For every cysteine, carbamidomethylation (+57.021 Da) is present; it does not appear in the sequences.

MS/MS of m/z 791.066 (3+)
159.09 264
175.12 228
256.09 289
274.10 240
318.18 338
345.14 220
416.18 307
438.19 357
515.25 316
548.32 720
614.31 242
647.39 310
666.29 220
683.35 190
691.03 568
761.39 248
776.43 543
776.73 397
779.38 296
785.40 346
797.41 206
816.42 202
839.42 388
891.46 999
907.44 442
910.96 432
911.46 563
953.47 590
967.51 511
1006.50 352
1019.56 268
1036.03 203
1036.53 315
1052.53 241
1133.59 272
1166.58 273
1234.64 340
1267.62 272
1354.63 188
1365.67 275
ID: [Carbamyl]-WAHLDIAGVMTNKDEVPYLR [almost certain]
Bonds covered: 16 of 19; Source protein: Cytosol aminopeptidase (LAP3, P28838); Protein positions: 477-496; Precursor neutral mass: 2370.176 Da
Assigned peaks:
159.09 264 immonium W
175.12 228 y1
256.09 289 ?
274.10 240 ?
318.18 338 ?
345.14 220 ?
416.18 307 ?
438.19 357 b3
515.25 316 ?
548.32 720 y4
614.31 242 ?
647.39 310 y5
666.29 220 b5
683.35 190 y11 2+
691.03 568 y18 3+
761.39 248 y13 2+
776.43 543 y6
776.73 397 ?
779.38 296 b6
785.40 346 precursor-NH3 3+
797.41 206 ?
816.42 202 ?
839.42 388 ?
891.46 999 y7
907.44 442 b8
910.96 432 y16 2+
911.46 563 y16 2+ isotope
953.47 590 ?
967.51 511 y17 2+
1006.50 352 b9
1019.56 268 y8
1036.03 203 y18 2+
1036.53 315 y18 2+ isotope
1052.53 241 ?
1133.59 272 y9
1166.58 273 ?
1234.64 340 y10
1267.62 272 ?
1354.63 188 ?
1365.67 275 y11

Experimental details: The origin of the sample is Homo sapiens. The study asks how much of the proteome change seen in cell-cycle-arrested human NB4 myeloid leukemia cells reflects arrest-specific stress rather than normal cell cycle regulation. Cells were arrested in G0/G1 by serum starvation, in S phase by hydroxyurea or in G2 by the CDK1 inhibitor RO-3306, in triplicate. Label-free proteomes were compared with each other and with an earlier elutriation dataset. Recorded for this sample: strain: NB4; material: cells; medium: RPMI-1640; method: label-free nanoLC-MS/MS, Q Exactive, Top10 HCD. The proteins underwent trypsin digestion. Precursors were fragmented using HCD.